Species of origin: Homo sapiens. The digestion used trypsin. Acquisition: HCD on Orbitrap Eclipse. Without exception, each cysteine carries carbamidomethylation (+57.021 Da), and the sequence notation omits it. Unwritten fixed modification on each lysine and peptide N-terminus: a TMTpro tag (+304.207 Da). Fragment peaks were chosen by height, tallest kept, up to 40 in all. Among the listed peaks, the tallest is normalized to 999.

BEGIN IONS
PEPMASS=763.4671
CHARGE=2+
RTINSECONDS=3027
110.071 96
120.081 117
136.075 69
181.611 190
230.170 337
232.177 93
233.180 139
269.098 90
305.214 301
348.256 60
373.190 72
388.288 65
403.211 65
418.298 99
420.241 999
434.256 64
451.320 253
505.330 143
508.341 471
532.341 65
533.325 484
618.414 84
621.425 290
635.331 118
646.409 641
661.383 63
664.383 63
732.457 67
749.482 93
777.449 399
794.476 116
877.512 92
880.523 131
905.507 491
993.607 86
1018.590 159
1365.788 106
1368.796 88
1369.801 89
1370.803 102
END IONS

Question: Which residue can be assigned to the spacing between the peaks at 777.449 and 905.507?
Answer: The step is 128.058; glutamine (Q) has residue mass 128.059 and matches it.

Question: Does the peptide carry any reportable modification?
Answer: No, none to report.

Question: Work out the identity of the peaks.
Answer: 451.320 = y1 +K, 508.341 = y2 +G, 621.425 = y3 +I, 749.482 = y4 +Q, 880.523 = y5 +M, 993.607 = y6 +L, 420.241 = b1 +D, 533.325 = b2 +I, 646.409 = b3 +L, 777.449 = b4 +M, 905.507 = b5 +Q, 1018.590 = b6 +I, 732.457 = y4-NH3, 505.330 = a2, 618.414 = a3, 877.512 = a5, 373.190 = LMQ internal, 305.214 = intact tag

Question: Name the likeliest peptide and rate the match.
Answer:
1) DILMQIGK, confident, 99%